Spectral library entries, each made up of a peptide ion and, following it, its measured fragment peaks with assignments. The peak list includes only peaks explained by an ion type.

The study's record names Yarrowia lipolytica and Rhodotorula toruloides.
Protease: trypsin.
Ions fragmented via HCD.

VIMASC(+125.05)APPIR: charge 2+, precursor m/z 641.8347
175.120: 0.094 = y1
185.165: 0.539 = a2
203.086: 0.069 = MA internal
213.161: 0.398 = b2
316.101: 0.043 = SC(+125.05) internal
344.202: 0.111 = b3
465.283: 0.049 = y4-NH3
482.313: 0.332 = y4
535.770: 0.046 = y9++
553.351: 0.162 = y5
781.410: 0.240 = y6
868.447: 0.653 = y7
939.485: 0.620 = y8
1070.530: 1.000 = y9
Match confidence: almost certain, 99%

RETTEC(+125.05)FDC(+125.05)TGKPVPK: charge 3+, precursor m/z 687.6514
120.080: 0.534 = immonium F
129.101: 0.365 = y1-H2O
147.112: 0.164 = y1
169.133: 0.072 = PV-CO internal
186.123: 0.142 = GK internal
197.128: 0.062 = PV internal
226.154: 0.243 = y2-H2O
244.165: 1.000 = y2
263.102: 0.095 = FD internal
363.729: 0.073 = y7++
382.243: 0.088 = GKPV internal
440.286: 0.227 = y4
477.757: 0.178 = y8++
478.259: 0.187 = y8++ isotope
488.244: 0.084 = b4
535.272: 0.076 = y9++
535.772: 0.091 = y9++ isotope
568.375: 0.058 = y5
608.799: 0.073 = y10++
617.289: 0.660 = b5
625.403: 0.257 = y6
681.981: 0.333 = prec-NH3+++
726.450: 0.310 = y7
845.346: 0.614 = b6
859.863: 0.063 = b13++
900.891: 0.113 = b14-NH3++
909.394: 0.171 = b14++
954.502: 0.224 = y8
964.422: 0.087 = a7
992.416: 0.168 = b7
1069.532: 0.319 = y9
1107.438: 0.559 = b8
1216.608: 0.074 = y10
1335.493: 0.112 = b9
1336.500: 0.113 = b9 isotope
Match confidence: almost certain, 99%

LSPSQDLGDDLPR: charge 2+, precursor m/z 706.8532
157.096: 0.042 = SP-CO internal
173.127: 0.039 = a2
175.118: 0.017 = y1
185.091: 0.056 = SP internal
201.122: 0.035 = b2
255.144: 0.011 = y2-NH3
272.171: 0.076 = y2
295.139: 0.043 = PSQ-H2O internal
313.150: 0.031 = PSQ internal
331.124: 0.011 = SQD internal
385.255: 0.105 = y3
428.176: 0.078 = PSQD internal
500.282: 0.070 = y4
505.750: 0.019 = y9-H2O++
513.266: 0.020 = b5
514.754: 0.013 = y9++
541.260: 0.047 = PSQDL internal
558.269: 0.014 = y10++
597.789: 0.043 = y11-H2O++
598.283: 0.060 = y5-NH3
606.795: 1.000 = y11++
615.309: 0.032 = y5
650.311: 0.119 = y12++
672.330: 0.208 = y6
697.849: 0.026 = prec-H2O++
785.414: 0.133 = y7
900.441: 0.186 = y8
1011.470: 0.029 = y9-NH3
1028.497: 0.099 = y9
1097.520: 0.022 = y10-H2O
1115.530: 0.196 = y10
1212.581: 0.137 = y11
Match confidence: almost certain, 99%